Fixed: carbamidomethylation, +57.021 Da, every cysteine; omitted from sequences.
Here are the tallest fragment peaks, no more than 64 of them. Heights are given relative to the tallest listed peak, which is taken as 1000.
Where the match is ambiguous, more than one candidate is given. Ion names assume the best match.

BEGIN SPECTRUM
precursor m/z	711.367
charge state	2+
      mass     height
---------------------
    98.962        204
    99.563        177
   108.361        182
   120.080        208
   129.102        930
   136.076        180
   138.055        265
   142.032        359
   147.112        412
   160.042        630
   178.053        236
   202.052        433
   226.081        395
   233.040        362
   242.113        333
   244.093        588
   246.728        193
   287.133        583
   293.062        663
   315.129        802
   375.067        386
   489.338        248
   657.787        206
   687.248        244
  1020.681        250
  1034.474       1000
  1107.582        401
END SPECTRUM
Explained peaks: 147.11 is y1; 489.34 is y4; 244.09 is b2; 315.13 is b3; 687.25 is b6; 129.10 is y1-18; 226.08 is b2-18; 287.13 is a3; 120.08 is imm. F
What it could be:
* [Formyl]-TNAENEFVTIKK: 0.40
* anything else: 0.60
Precursor neutral mass: 1420.719 Da

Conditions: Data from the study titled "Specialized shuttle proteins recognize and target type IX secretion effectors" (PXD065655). Material from Flavobacterium johnsoniae was analysed. The sample: strain: CJ1827 (streptomycin-resistant derivative of ATCC 17061); material: cell lysate; medium: Casitone Yeast Extract (CYE); extract: anti-GFP co-immunoprecipitation after DSSO cross-linking. The peptides come from proteins digested with trypsin. MS used: Q Exactive Plus. The peak lists were processed by MaxQuant, which moves fragments of known charge to their 1+ m/z.